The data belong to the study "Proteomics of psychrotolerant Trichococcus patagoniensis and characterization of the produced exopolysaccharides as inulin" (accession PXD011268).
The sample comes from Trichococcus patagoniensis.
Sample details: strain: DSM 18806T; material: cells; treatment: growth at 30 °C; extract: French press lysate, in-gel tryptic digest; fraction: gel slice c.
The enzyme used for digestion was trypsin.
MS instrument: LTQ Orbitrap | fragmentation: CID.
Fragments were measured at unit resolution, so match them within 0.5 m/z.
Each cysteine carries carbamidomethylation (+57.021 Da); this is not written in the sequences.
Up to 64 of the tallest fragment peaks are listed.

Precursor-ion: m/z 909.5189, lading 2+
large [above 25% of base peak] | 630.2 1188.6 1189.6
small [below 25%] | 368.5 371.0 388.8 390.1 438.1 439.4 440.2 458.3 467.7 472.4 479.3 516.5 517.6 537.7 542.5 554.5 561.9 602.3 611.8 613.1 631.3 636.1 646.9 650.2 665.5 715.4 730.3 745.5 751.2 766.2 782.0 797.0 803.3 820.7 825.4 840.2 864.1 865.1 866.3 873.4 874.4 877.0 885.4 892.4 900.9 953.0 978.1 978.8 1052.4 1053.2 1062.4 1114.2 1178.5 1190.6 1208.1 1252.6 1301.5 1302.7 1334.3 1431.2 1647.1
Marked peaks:
* 371.0 = b4-H2O
* 613.1 = b6-NH3
* 630.2 = b6
* 631.3 = b6 13C
* 715.4 = y14^2
* 766.2 = y8
* 840.2 = b8
* 865.1 = y9 or y17-H2O^2
* 1052.4 = b10
* 1188.6 = y12
* 1189.6 = y12 13C
* 1301.5 = y13
* 1302.7 = y13 13C
Putative peptide: ATSEKLPIIVFTASGGAR
Posterior probability: 90%
Alternatives: none
Chemical formula: C81H136N22O25
Mass error: +10.2 ppm
Intensity explained: 60%
Backbone bonds with an ion: 5 of 17
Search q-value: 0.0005
Protein match: Acetyl-coenzyme A carboxylase carboxyl transferase subunit beta (accD, A0A2T5IKG7)
Species: Trichococcus patagoniensis
Measured neutral mass: 1817.023 Da
Residues whose order the peaks leave open: A1-E4, P7-I8, I9-V10, F11-R18